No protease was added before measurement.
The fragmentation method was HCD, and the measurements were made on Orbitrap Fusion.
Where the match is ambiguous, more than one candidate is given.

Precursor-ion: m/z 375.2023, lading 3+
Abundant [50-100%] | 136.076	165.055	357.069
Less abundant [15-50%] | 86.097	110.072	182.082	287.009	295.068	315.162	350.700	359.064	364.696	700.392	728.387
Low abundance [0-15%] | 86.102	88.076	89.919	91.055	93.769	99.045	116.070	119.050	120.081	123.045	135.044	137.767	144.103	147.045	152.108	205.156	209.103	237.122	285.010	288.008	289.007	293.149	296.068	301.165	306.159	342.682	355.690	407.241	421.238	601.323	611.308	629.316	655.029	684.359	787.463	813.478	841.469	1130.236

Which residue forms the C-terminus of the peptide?
Tyrosine, written Y.

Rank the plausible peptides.
1) HARYTVLTY	98%

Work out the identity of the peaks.
L/I immonium at 86.10; H immonium at 110.07; Y immonium at 136.08; y1 at 182.08; b2 at 209.10; b5-H2O(2+) at 306.16; b5(2+) at 315.16; b6-H2O(2+) at 355.69; b6(2+) at 364.70; b7(2+) at 421.24; a5 at 601.32; b5-H2O at 611.31; b5 at 629.32; a6 at 700.39; b6 at 728.39; a7 at 813.48; b7 at 841.47